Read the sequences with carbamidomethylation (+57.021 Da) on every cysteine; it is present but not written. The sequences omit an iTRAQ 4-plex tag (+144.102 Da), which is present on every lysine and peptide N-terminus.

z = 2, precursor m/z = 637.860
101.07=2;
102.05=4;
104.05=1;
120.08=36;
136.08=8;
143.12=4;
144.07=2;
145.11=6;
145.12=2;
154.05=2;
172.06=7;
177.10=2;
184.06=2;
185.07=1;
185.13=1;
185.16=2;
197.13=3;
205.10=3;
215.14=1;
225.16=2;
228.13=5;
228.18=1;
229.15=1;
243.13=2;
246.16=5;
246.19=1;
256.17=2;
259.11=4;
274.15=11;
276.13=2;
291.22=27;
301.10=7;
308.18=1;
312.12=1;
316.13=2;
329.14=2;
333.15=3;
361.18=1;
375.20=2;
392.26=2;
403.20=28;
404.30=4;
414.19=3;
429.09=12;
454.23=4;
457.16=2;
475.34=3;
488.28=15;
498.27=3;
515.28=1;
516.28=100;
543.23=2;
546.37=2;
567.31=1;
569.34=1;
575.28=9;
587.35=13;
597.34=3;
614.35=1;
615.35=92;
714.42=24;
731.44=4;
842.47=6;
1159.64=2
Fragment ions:
y2 +IP: 229.15
b1 +E: 274.15
b2 +E: 403.20
b3 +L: 516.28
b4 +V: 615.35
b5 +V: 714.42
b6 +Q: 842.47
b9 +FGI: 1159.64
b3-H2O: 498.27
b4-H2O: 597.34
a1: 246.16
a2: 375.20
a3: 488.28
a4: 587.35
FG-CO internal: 177.10
FG internal: 205.10
EL-CO internal: 215.14
VQ internal: 228.13
EL internal: 243.13
QF internal: 276.13
QFG internal: 333.15
imm Q: 101.07
imm E: 102.05
imm F: 120.08
whole tag: 145.11
Sequence: EELVVQFGIP
Probability correct: 0.99
Modified residues: only the fixed ones
Calculated mass: 1273.7040 Da
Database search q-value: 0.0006
From protein: Ragulator complex protein LAMTOR1 (LAMTOR1, Q6IAA8)
Position in protein: 152-161

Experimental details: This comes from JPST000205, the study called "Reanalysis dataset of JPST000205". The analysed material came from Homo sapiens. Quantitative proteomics comparing a metastatic clone of the colorectal cancer cell line HCT116 with its non-metastatic parent clone. Samples were iTRAQ 4-plex labelled (metastatic: 116/117. The sample: strain: HCT116; material: cells; health: colorectal cancer; itraq mix: metastatic clone (116, 117) vs non-metastatic parent clone (114, 115). Enzyme used for proteolysis: trypsin. The spectra were recorded on LTQ Orbitrap Velos.